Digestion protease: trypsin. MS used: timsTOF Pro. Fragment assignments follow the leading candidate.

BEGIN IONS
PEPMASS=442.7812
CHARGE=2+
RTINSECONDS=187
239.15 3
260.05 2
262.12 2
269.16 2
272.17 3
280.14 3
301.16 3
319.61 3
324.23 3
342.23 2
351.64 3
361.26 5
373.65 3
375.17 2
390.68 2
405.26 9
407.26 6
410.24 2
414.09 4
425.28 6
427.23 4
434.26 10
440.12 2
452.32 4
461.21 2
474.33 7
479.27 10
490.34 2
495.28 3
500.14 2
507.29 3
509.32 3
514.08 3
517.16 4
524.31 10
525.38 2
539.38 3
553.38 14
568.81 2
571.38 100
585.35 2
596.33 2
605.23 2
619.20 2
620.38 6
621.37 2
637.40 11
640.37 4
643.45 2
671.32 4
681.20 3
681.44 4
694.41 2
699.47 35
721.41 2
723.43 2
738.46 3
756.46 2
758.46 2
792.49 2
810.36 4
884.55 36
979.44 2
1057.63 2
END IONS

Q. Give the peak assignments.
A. 474.33 -> y4, 571.38 -> y5 +P, 699.47 -> y6 +K, 524.31 -> b5, 637.40 -> b6 +I, 738.46 -> b7 +T, 405.26 -> y7-H2O++, 507.29 -> b5-NH3, 620.38 -> b6-NH3, 721.41 -> b7-NH3, 884.55 -> prec, 324.23 -> internal-PLI, 425.28 -> internal-PLIT, 452.32 -> internal-KPLI

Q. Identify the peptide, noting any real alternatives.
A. GQKPLITK
Confidence in the match: 99%

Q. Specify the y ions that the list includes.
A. y4, y5 and y6.

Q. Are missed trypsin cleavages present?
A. Count: 0.

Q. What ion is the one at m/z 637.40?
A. m/z 637.40 is labelled b6, which refers to the first 6 residues (GQKPLI), charge 1+.

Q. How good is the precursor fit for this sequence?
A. Calculation gives m/z 442.7818, hence an error of -1.4 ppm.